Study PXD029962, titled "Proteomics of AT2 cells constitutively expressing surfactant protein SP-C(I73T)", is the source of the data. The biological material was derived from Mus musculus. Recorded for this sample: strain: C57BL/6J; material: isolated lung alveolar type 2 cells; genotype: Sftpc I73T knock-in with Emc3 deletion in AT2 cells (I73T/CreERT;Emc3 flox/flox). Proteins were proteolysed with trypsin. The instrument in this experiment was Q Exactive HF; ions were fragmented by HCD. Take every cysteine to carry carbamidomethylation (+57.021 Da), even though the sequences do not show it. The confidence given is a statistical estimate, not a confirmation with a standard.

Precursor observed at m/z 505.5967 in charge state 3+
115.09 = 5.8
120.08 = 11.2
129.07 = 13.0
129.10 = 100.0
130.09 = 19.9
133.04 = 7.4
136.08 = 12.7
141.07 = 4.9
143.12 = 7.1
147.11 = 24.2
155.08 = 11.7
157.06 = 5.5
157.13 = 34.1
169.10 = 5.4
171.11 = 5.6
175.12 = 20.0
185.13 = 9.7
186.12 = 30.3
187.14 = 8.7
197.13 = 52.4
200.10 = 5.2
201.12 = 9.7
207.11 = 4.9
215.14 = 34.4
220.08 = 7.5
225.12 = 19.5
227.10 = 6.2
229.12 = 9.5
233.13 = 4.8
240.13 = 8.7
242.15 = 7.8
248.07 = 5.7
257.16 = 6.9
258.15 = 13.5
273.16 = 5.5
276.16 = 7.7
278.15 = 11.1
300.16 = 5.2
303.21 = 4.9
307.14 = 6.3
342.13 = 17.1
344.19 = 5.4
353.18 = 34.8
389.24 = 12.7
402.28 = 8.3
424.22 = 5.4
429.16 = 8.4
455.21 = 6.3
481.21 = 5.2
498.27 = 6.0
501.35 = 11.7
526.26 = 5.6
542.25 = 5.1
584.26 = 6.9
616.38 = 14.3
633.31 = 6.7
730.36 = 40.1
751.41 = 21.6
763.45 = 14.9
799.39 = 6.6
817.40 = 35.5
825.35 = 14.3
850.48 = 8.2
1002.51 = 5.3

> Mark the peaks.
129.10  y1-H2O
730.36  y6
817.40  y7
353.18  b3-H2O
215.14  a2
147.11  y1
130.09  y1-NH3
225.12  b2-H2O
342.13  int(PED)
258.15  y2-H2O
389.24  y3
429.16  int(SPED)
276.16  y2
257.16  int(AGK)
584.26  int(PEDLE)
633.31  y5
799.39  y7-H2O
455.21  int(PEDL)
273.16  int(GKS)
344.19  int(AGKS)
424.22  b4-H2O
1002.51  y9
200.10  int(AAG)

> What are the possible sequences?
ELQAAGKSPEDLEK
Chance of being right: 0.99

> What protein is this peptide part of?
Glucose-6-phosphate isomerase (Gpi, P06745), residues 448 to 461 (other genes whose proteins hold it: 1).

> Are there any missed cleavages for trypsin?
The peptide has 1, after K7.

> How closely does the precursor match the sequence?
Theoretical m/z = 505.5947, thus error = +3.9 ppm.